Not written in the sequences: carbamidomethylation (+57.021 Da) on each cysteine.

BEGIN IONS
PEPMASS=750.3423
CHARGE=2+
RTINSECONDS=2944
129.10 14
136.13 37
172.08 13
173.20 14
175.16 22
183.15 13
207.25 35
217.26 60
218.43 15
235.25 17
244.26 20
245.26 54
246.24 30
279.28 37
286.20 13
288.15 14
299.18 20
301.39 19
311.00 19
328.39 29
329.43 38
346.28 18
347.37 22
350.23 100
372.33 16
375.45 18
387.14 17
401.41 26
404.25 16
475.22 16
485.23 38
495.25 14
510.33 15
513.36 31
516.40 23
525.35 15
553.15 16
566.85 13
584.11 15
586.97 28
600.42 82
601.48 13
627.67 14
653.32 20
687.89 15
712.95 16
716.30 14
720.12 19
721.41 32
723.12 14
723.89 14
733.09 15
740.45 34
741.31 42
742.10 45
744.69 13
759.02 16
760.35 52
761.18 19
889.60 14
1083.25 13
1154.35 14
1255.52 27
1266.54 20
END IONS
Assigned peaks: y1 +R (175.16) | y3 +EA (375.45) | y5 +YD (653.32) | y6 +S (740.45) | y10 (1154.35) | y11 +T (1255.52) | b2 +ML (245.26) | b3 +T (346.28) | b7 (760.35) | b3-H2O (328.39) | a2 (217.26) | prec-H2O²⁺ (741.31) | Y immonium (136.13) | b7 13C (761.18)
Possible peptides: {"MLTAQ(+0.98)DVSYDEAR": "80%", "MLTAQDVSYDEAR as its M+1 isotope": "5%"}
A deamidated peptide is hard to tell from a heavier isotope of the unmodified one.
Source protein: Spectrin beta chain (Sptbn2, Q68FG2)

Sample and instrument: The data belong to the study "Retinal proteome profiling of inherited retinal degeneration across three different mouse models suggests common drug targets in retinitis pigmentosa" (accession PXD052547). Organism of origin: Mus musculus. The sample: material: retina; genotype: RhoP23H/WT heterozygous; health: retinitis pigmentosa model (autosomal dominant). The proteins underwent trypsin digestion. Spectra were recorded on Orbitrap Fusion Lumos using HCD fragmentation. Fragment tolerance: 0.5 m/z.